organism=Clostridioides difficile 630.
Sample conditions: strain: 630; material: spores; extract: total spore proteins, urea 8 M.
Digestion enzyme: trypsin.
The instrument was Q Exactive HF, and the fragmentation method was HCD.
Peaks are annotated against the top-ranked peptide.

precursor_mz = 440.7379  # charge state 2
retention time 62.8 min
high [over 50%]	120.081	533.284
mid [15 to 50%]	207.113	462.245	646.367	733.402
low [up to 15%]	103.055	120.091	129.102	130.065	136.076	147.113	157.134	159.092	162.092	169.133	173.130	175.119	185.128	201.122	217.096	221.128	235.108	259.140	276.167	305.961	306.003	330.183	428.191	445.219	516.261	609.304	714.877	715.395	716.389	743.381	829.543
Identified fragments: 175.119 is y1 +R | 276.167 is y2 +T | 462.245 is y3 +W | 533.284 is y4 +A | 646.367 is y5 +I | 733.402 is y6 +S | 235.108 is b2 +FS | 259.140 is y2-NH3 | 445.219 is y3-NH3 | 516.261 is y4-NH3 | 715.395 is y6-H2O | 217.096 is b2-H2O | 330.183 is b3-H2O | 207.113 is a2 | 157.134 is internal-IA-CO | 173.130 is internal-SI-CO | 185.128 is internal-IA | 201.122 is internal-SI | 120.081 is imm(F) | 159.092 is imm(W)
Candidates:
* FSIAWTR | high, 99%
PTMs: none
Calculated monoisotopic mass: 879.4603 Da
Precursor mass error: +1.1 ppm
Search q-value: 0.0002
Taxon: Clostridioides difficile